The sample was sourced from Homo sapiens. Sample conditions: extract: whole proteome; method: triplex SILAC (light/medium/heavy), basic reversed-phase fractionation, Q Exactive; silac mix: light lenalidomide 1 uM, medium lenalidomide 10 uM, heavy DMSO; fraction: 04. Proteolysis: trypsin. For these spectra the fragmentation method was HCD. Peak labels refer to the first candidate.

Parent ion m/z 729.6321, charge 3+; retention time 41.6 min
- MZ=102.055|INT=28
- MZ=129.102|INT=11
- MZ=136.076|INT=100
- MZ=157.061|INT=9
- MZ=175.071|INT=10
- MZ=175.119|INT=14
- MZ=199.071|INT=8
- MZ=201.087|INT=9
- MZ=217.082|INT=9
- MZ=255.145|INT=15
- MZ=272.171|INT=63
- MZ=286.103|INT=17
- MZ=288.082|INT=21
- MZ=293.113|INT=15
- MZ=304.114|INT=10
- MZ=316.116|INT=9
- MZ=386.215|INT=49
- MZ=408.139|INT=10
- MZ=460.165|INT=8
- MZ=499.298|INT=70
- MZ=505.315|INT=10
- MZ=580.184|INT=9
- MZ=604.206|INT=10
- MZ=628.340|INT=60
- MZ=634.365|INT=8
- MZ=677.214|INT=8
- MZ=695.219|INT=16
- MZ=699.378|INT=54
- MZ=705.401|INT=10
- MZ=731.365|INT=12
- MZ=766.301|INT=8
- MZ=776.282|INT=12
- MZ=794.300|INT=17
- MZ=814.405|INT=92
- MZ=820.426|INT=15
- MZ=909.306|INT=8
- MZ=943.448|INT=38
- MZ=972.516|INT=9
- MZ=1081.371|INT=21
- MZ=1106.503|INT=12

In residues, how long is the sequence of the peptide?
It has 20 residues.

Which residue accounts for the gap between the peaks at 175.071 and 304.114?
A gap of 129.043 fits glutamate (E), residue mass 129.043.

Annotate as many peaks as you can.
{"y1": 175.12, "y2": 272.17, "y3": 386.22, "y4": 499.30, "y5": 628.34, "y6": 699.38, "y7": 814.41, "y8": 943.45, "y9": 1106.50, "b2": 175.07, "b3": 304.11, "b8": 794.30, "b11": 1081.37, "y2-NH3": 255.15, "b2-H2O": 157.06, "b3-H2O": 286.10, "b5-H2O": 460.17, "b7-H2O": 677.21, "b8-H2O": 776.28, "a8": 766.30, "int(SE-H2O)": 199.07, "int(AE)": 201.09, "int(SE)": 217.08, "int(DGD)": 288.08, "int(YE)": 293.11, "int(EDA)": 316.12, "int(DYE)": 408.14, "immonium E": 102.06, "immonium Y": 136.08}

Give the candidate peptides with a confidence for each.
- SSESSC(cam)GVDGDYEDAELNPR	0.99

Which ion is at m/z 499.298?
The peak at m/z 499.298 belongs to y4, i.e. the last 4 residues (LNPR), charge 1+.

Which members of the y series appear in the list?
y1, y2, y3, y4, y5, y6, y7, y8 and y9.

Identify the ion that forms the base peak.
The ion at m/z 136.076 is immonium Y, corresponding to the immonium ion of tyrosine.

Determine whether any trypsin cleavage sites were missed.
Missed sites: 0.